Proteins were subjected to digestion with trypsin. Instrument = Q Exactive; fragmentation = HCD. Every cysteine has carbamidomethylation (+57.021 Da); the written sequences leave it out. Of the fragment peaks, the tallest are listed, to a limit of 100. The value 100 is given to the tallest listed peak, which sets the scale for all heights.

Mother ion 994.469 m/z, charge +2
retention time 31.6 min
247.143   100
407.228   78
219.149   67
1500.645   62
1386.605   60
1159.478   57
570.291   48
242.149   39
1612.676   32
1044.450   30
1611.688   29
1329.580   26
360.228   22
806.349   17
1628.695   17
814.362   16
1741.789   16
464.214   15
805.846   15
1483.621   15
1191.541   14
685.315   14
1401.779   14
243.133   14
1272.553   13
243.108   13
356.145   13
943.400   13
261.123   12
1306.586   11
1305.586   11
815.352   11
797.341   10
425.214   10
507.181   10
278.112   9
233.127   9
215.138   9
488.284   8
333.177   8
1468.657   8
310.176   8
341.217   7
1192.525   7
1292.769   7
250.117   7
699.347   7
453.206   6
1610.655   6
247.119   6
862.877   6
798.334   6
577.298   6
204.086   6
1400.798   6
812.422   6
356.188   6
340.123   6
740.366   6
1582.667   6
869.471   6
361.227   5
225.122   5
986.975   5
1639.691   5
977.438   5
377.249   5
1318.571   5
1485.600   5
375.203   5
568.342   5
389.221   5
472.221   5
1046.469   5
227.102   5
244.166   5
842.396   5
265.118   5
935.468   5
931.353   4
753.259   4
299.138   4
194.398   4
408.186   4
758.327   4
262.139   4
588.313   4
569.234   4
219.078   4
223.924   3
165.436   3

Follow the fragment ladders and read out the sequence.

Precursor m/z = 994.469, charge = 2+, neutral mass = 1986.923 Da.

Start at 19.018 (water plus a proton) and follow the y series from the C-terminus:
y2 310.176: +291.158 = a gap that may be K + Y (this step gives no order)
y3 407.228: +97.052 = P
y4 570.291: +163.063 = Y
y5 685.315: +115.024 = D
y6 814.362: +129.047 = E
y7 943.400: +129.038 = E
y8 1044.450: +101.050 = T
y9 1159.478: +115.028 = D
y10 1272.553: +113.075 = L/I
y11 1329.580: +57.027 = G
y12 1386.605: +57.025 = G
y13 1500.645: +114.040 = N
y14 1628.695: +128.050 = Q
y15 1741.789: +113.094 = L/I
From the last y ion to the intact peptide (MH+): 246.14 = a gap that may be F + V (this step gives no order)

The b series goes from the N-terminus, and its starting value is a proton (1.007):
b2 247.143: +246.136 = a gap that may be F + V (this step gives no order)
b3 360.228: +113.085 = L/I
b4 488.284: +128.056 = Q

Reading, N- to C-terminus: [246.136]LQNGGLDTEEDYP[291.158] (unresolved stretches are given as masses). L = Leu or Ile.

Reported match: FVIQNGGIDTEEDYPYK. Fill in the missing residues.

246.136 = FV (calculated 246.137)
291.158 = YK (calculated 291.158)
Total: 1986.921 Da calculated, 1986.923 Da from the precursor.

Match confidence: 99%
Assignments: a2+ 219.15 | int(YP-CO) 233.13 | int(IQ) 242.15 | int(QN) 243.11 | b2+ 247.14 | int(YP) 261.12 | y2+ 310.18 | int(VIQ) 341.22 | b3+ 360.23 | y3-H2O+ 389.22 | y3+ 407.23 | b4+ 488.28 | y4+ 570.29 | y5+ 685.32 | b7-NH3+ 699.35 | y6-NH3+ 797.34 | y14-H2O++ 805.85 | y14-NH3++ 806.35 | b8-NH3+ 812.42 | y6+ 814.36 | y15-NH3++ 862.88 | y7+ 943.40 | y8+ 1044.45 | y9+ 1159.48 | y10+ 1272.55 | y11+ 1329.58 | y12+ 1386.61 | y13-NH3+ 1483.62 | y13+ 1500.65 | y14-NH3+ 1611.69 | y14+ 1628.70 | y15+ 1741.79